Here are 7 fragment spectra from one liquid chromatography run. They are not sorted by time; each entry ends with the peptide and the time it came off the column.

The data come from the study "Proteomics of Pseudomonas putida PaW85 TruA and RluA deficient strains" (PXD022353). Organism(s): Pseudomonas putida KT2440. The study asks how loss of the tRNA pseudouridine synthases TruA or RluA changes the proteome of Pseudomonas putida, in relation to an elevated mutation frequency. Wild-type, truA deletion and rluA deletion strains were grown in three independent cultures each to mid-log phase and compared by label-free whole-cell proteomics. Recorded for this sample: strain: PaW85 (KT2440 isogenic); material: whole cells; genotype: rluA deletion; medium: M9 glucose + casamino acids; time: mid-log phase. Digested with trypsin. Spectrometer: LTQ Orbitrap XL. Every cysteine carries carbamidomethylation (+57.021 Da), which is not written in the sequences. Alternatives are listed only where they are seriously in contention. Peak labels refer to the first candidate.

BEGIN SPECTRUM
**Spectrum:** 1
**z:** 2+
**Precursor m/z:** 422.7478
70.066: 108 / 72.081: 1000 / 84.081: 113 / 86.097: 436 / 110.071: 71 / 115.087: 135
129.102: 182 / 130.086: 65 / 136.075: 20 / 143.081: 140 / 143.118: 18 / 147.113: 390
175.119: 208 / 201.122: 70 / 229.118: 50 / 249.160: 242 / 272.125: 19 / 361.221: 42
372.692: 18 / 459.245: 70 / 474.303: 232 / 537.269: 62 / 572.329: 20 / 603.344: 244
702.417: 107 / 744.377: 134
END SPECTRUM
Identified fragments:
72.08	imm. V
86.10	imm. L/I
115.09	a2
143.08	b2
175.12	y1
201.12	internal IS
229.12	internal VE
361.22	y3
474.30	y4
603.34	y5
702.42	y6
Top hit: AAVEISVR
Certainty: 99%
Alternatives: -
RT (min): 74.4

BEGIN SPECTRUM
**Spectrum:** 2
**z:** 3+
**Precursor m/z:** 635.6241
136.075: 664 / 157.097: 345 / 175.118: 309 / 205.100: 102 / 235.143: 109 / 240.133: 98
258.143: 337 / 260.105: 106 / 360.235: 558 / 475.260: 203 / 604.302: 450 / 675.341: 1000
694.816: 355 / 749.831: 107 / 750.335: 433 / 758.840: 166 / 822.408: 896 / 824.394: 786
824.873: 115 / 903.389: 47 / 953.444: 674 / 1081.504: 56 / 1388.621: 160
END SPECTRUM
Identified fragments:
136.08	imm. Y
157.10	b2
175.12	y1
240.13	b3-H2O
258.14	b3
260.11	internal MQ
360.24	y3
475.26	y4
604.30	y5
675.34	y6
694.82	y12++
749.83	y13-H2O++
750.34	y13-NH3++
758.84	y13++
822.41	y7
903.39	y16++
953.44	y8
1081.50	y9
1388.62	y12
Top hit: VGTMQGSYQMFAEDGKR
Certainty: 99%
Alternatives: -
RT (min): 118.0

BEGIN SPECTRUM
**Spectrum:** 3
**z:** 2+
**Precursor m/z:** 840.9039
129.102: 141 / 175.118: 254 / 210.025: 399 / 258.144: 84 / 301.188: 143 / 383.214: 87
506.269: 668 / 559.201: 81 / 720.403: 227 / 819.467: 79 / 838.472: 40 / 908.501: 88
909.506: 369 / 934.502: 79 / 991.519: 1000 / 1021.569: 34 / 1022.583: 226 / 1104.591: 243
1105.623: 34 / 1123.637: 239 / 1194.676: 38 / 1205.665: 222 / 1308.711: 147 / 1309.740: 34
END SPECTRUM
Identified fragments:
175.12	y1
506.27	y4
559.20	b6-H2O
720.40	y6
819.47	y7
934.50	y8
991.52	y9
1104.59	y10
1205.67	y11
Top hit: SSGDETIGDVTLPAYR
Certainty: 99%
Alternatives: -
RT (min): 148.2

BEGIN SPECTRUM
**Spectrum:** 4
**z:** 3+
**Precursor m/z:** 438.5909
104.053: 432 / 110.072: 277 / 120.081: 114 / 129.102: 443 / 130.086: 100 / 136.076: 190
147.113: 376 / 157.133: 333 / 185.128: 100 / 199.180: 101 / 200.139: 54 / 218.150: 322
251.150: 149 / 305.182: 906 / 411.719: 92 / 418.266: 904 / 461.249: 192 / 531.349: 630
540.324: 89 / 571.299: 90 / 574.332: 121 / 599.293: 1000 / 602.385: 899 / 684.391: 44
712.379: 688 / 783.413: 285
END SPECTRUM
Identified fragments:
110.07	imm. H
129.10	y1-H2O
130.09	y1-NH3
136.08	imm. Y
147.11	y1
157.13	internal LA-CO
185.13	internal LA
200.14	y2-H2O
218.15	y2
251.15	b2
305.18	y3
418.27	y4
531.35	y5
571.30	a6
599.29	b6
602.39	y6
712.38	b7
783.41	b8
Top hit: LHGAYGLALISAK
Certainty: 99%
Alternatives: -
RT (min): 134.4

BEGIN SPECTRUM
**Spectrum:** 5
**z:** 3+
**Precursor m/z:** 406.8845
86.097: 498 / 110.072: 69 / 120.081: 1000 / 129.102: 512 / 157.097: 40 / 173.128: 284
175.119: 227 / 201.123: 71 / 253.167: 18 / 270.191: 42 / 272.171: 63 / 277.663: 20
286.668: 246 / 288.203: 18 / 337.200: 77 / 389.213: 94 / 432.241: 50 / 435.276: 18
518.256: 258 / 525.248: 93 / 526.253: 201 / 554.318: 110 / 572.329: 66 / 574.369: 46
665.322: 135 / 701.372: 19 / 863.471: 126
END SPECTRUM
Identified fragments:
86.10	imm. L/I
110.07	imm. H
120.08	imm. F
175.12	y1
253.17	b2-NH3
270.19	b2
277.66	b4++
389.21	y3
518.26	y4
554.32	b4
665.32	y5
Top hit: LRHFFEVDR
Certainty: 99%
Alternatives: -
RT (min): 87.7

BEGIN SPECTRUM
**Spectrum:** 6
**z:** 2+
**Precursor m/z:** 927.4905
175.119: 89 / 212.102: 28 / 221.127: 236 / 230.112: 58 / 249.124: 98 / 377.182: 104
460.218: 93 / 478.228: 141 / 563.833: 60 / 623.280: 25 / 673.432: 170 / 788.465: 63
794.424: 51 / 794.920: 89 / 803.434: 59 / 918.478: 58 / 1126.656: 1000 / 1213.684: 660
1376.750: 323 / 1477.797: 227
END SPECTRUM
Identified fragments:
175.12	y1
212.10	internal QT-H2O
221.13	a2
230.11	internal QT
249.12	b2
377.18	b3
460.22	b4-H2O
478.23	b4
563.83	y10++
623.28	b5-H2O
673.43	y6
788.47	y7
794.42	y14-H2O++
794.92	y14-NH3++
803.43	y14++
918.48	prec-H2O++
1126.66	y10
1213.68	y11
1376.75	y12
1477.80	y13
Top hit: TFQTYSPQIDSLAVKR
Certainty: 99%
Alternatives: -
RT (min): 133.4

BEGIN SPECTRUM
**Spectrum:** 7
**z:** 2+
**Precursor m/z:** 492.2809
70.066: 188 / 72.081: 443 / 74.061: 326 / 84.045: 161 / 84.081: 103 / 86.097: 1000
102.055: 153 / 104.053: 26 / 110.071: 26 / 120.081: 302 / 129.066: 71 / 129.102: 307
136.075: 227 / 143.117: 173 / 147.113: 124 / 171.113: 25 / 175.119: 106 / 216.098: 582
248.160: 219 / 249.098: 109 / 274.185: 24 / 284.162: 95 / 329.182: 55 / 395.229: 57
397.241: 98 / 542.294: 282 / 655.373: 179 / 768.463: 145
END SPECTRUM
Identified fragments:
74.06	a1
84.08	imm. K-NH3
86.10	imm. L/I
120.08	imm. F
129.10	y1-H2O
147.11	y1
216.10	b2
248.16	y2
329.18	b3
395.23	y3
542.29	y4
655.37	y5
768.46	y6
Top hit: TNLLFFTK
Certainty: 99%
Alternatives: -
RT (min): 172.1